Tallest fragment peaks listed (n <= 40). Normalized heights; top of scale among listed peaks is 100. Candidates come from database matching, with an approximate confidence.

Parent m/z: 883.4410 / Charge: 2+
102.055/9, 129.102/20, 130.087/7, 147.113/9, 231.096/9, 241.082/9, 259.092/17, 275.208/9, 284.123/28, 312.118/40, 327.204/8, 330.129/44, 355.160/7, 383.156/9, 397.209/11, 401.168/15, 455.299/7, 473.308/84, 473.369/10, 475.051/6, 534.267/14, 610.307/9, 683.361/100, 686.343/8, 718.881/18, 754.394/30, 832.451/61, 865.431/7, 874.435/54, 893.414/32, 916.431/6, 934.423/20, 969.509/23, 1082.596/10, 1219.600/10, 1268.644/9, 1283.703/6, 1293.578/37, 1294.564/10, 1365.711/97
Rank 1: EEAAPGEIHPFDPTKK
Match confidence: confident
Modifications: none
Molecular formula: C79H120N20O26
Calculated monoisotopic mass: 1764.8683 Da
Error: -0.5 ppm
Intensity explained: 89%
Cleavages seen: 10 of 15
Protein match: Eukaryotic translation initiation factor 2 subunit beta (AXG93_1024s1010, A0A176VPK6)
Assigned peaks:
| m/z | ion |
|---|---|
| 102.055 | a1 |
| 129.102 | y1-H2O |
| 130.087 | y1-NH3 |
| 147.113 | y1 |
| 231.096 | a2 |
| 241.082 | b2-H2O |
| 259.092 | b2 |
| 275.208 | y2 |
| 284.123 | int PGE |
| 312.118 | b3-H2O |
| 327.204 | int PTK |
| 330.129 | b3 |
| 355.160 | int APGE |
| 383.156 | b4-H2O |
| 397.209 | int PGEI |
| 401.168 | b4 |
| 455.299 | y4-H2O |
| 473.308 | y4 |
| 534.267 | int PGEIH |
| 683.361 | y12 2+ |
| 718.881 | y13 2+ |
| 754.394 | y14 2+ |
| 832.451 | y7 |
| 874.435 | precursor-H2O 2+ |
| 934.423 | b9 |
| 969.509 | y8 |
| 1082.596 | y9 |
| 1268.644 | y11 |
| 1293.578 | b12 |
| 1365.711 | y12 |

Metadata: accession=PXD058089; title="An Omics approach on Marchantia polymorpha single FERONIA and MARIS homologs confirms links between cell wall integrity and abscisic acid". Sample source (organism): Marchantia polymorpha. Enzymatic digestion was performed using trypsin. Fragmentation was carried out by HCD, with Q Exactive Plus as the instrument.